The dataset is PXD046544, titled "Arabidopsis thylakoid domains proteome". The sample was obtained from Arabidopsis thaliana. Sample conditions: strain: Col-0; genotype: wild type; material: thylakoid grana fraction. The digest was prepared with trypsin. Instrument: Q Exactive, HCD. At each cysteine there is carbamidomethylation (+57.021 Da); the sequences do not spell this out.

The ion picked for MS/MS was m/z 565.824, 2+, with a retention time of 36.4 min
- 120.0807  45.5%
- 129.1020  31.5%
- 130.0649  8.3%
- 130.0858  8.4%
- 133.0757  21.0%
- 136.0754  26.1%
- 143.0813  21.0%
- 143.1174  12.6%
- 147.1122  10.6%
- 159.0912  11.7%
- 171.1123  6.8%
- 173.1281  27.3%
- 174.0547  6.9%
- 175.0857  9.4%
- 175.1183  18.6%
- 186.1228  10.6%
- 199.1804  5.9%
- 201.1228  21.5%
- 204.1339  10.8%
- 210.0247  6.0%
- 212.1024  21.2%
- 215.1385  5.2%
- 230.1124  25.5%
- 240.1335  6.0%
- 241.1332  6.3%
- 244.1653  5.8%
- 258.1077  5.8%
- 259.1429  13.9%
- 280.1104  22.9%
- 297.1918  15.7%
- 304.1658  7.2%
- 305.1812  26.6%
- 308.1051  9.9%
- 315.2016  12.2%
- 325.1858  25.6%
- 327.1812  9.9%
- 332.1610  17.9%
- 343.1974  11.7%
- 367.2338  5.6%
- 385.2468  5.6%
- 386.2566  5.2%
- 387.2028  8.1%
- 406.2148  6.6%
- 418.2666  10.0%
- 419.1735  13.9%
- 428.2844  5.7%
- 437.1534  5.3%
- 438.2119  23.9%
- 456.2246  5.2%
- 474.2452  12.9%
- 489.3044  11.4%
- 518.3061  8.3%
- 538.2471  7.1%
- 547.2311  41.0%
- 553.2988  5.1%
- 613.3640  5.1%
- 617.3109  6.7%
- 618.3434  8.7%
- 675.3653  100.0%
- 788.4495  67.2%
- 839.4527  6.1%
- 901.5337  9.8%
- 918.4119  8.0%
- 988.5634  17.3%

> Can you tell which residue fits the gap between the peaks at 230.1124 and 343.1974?
For a gap of 113.0850, the match is leucine or isoleucine (L/I), with residue mass 113.0841.

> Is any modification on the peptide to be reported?
No, none to report.

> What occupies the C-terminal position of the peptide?
Lysine (K)

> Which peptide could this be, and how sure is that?
AASLLGEALTGK
Confidence: 0.99

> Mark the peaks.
{"y1": 147.1122, "y2": 204.1339, "y3": 305.1812, "y4": 418.2666, "y5": 489.3044, "y6": 618.3434, "y7": 675.3653, "y8": 788.4495, "y9": 901.5337, "y10": 988.5634, "b2": 143.0813, "b3": 230.1124, "b4": 343.1974, "y1-H2O": 129.1020, "y1-NH3": 130.0858, "y2-H2O": 186.1228, "b3-H2O": 212.1024, "b4-H2O": 325.1858, "a4": 315.2016, "int. GEA": 258.1077, "int. ASLL": 385.2468}

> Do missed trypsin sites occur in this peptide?
No, none.

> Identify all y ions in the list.
y1, y2, y3, y4, y5, y6, y7, y8, y9 and y10.